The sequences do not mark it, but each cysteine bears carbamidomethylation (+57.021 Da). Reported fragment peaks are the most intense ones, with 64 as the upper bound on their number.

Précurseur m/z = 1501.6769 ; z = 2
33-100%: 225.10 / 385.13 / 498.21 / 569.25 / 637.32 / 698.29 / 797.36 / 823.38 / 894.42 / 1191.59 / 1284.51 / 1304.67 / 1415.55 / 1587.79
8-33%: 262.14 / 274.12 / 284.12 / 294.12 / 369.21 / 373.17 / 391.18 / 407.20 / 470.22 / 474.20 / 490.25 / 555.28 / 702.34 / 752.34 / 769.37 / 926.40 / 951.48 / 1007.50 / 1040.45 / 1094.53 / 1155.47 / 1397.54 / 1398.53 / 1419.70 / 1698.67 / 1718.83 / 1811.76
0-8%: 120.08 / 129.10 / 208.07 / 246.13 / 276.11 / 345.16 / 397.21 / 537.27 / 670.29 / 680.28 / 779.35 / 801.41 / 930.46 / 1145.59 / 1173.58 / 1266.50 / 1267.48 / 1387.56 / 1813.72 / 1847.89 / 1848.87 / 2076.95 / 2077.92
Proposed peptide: SHCIAEVENDEMPADLPSLAADFVES(fo)K, probability 90%
Mods: formylation on S26; Monoisotopic mass: 3001.3321 Da; Precursor error: +2.4 ppm; Intensity explained: 91%; Source protein: Albumin (ALB, P02768); Taxon: Homo sapiens; Neutral mass: 3001.339 Da; Order taken from the database: S1-H2, P13-A14, S26-K27
Interpreted peaks: 120.08 [F immonium], 129.10 [y1-H2O], 225.10 [b2], 246.13 [int CI-CO], 262.14 [y2], 274.12 [int CI], 284.12 [int PAD], 345.16 [int CIA], 369.21 [int PSLA], 373.17 [y3-H2O], 385.13 [b3], 391.18 [y3], 397.21 [int PADL], 470.22 [a4], 474.20 [int CIAE], 490.25 [y4], 498.21 [b4], 555.28 [int PSLAAD], 569.25 [b5], 637.32 [y5], 670.29 [a6], 680.28 [b6-H2O], 698.29 [b6], 752.34 [y6], 769.37 [a7], 779.35 [b7-H2O], 797.36 [b7], 823.38 [y7], 894.42 [y8], 926.40 [b8], 1007.50 [y9], 1040.45 [b9], 1094.53 [y10], 1155.47 [b10], 1173.58 [y11-H2O], 1191.59 [y11], 1266.50 [b11-H2O], 1267.48 [b11-NH3], 1284.51 [b11], 1304.67 [y12], 1387.56 [a12], 1397.54 [b12-H2O], 1398.53 [b12-NH3], 1415.55 [b12], 1419.70 [y13], 1587.79 [y15], 1698.67 [b15], 1718.83 [y16], 1811.76 [b16], 2076.95 [y19]

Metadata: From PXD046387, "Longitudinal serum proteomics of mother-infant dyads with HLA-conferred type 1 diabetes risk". The sample under study is from Homo sapiens. Sample details: material: cord blood serum; clinical group: HLA-conferred type 1 diabetes risk; time: birth. enzyme=trypsin. The fragmentation method was HCD, and the measurements were made on Q Exactive HF.